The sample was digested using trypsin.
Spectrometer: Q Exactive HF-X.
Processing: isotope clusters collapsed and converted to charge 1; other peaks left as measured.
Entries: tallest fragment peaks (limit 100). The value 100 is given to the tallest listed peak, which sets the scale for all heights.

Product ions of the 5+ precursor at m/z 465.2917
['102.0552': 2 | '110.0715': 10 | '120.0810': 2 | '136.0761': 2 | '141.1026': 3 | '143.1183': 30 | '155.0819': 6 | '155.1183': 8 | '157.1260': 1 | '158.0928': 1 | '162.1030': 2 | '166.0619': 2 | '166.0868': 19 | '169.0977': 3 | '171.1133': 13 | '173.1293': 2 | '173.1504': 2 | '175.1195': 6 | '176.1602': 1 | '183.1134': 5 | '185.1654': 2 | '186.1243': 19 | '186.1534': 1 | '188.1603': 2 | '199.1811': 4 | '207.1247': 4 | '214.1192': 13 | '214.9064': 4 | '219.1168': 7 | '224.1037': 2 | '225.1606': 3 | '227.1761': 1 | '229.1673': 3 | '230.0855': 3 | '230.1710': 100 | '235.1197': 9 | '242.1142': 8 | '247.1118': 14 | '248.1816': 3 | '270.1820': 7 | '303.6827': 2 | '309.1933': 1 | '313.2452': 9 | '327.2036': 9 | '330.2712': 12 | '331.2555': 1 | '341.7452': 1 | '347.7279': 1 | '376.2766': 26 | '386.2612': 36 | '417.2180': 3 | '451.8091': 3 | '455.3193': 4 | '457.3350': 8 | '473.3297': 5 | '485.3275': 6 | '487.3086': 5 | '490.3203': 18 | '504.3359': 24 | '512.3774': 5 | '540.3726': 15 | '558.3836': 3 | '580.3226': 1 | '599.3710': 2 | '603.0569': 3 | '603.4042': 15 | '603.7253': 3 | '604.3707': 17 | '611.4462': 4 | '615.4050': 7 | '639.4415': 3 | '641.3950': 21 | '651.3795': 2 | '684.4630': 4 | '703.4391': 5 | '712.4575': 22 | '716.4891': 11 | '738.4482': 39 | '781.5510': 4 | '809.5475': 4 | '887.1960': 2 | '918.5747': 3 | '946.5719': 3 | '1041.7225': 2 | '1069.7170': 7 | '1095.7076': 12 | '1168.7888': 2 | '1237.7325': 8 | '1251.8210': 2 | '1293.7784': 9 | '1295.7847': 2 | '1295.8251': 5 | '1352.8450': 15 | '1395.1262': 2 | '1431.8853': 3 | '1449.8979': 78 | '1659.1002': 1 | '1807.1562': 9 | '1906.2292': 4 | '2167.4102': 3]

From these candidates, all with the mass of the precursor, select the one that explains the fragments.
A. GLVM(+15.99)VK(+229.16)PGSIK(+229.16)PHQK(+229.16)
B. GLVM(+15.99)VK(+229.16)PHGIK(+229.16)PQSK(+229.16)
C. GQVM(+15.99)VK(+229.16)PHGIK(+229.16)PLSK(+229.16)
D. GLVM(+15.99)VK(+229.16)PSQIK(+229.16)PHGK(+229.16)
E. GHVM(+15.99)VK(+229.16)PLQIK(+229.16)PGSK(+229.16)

The answer is A. How many b and y ions does each candidate match? 14 for A, 9 for B, 1 for C, 9 for D and 2 for E.

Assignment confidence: 99%
What each peak is: 230.1710 = cleaved tag, 1449.8979 = y9, 738.4482 = y4, 143.1183 = a2, 376.2766 = y1, 504.3359 = y2, 712.4575 = internal PGSIK(+229.16), 641.3950 = y3, 604.3707 = internal M(+15.99)VK(+229.16), 1352.8450 = y8, 540.3726 = internal SIK(+229.16)-H2O, 171.1133 = b2, 1095.7076 = y5, 110.0715 = imm H, 1807.1562 = y10, 242.1142 = internal PGS, 615.4050 = internal GSIK(+229.16), 270.1820 = b3, 1295.8251 = y7, 703.4391 = internal VM(+15.99)VK(+229.16), 487.3086 = y2-NH3, 809.5475 = b6-CH4SO, 1906.2292 = y11, 558.3836 = internal SIK(+229.16), 603.0569 = y10³⁺, 1431.8853 = y9-H2O, 417.2180 = b4, 224.1037 = internal PGS-H2O, 599.3710 = internal K(+229.16)PGS